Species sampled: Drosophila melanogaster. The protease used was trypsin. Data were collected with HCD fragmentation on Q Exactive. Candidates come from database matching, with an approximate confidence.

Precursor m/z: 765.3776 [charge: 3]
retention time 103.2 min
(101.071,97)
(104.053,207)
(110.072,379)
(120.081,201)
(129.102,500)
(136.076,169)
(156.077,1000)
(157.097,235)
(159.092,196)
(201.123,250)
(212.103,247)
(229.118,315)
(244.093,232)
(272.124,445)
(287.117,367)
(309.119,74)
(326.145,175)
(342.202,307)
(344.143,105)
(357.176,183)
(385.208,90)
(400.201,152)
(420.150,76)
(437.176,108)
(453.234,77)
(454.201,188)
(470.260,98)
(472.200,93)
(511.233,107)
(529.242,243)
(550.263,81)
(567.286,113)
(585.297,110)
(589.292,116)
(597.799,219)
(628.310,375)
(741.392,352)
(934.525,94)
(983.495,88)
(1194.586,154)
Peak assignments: 156.077 [y1]; 287.117 [y2]; 400.201 [y3]; 529.242 [y4]; 628.310 [y5]; 983.495 [y8]; 1194.586 [y10]; 597.799 [y10++]; 157.097 [b2]; 272.124 [b3]; 385.208 [b4]; 511.233 [y4-H2O]; 589.292 [y10-NH3++]; 129.102 [a2]; 201.123 [int. DL-CO]; 212.103 [int. PN]; 229.118 [int. DL]; 244.093 [int. DQ]; 326.145 [int. PNN]; 342.202 [int. LLD]; 344.143 [int. DLD]; 357.176 [int. LDQ]; 454.201 [int. PNNQ]; 470.260 [int. LDQL]; 472.200 [int. DLDQ]; 567.286 [int. PNNQL]; 101.071 [Q immonium]; 104.053 [M immonium]; 110.072 [H immonium]
Proposed sequence: GVDLDQLLDMPNNQLVELMH
Confidence: firm
Close rivals: nothing close
PTMs: none | Mass error: +1.2 ppm | Share of listed intensity explained: 82% | Taxon: Drosophila melanogaster | Stretches of unproven order: G1-V2, D5-M10, P11-N12, N13-L15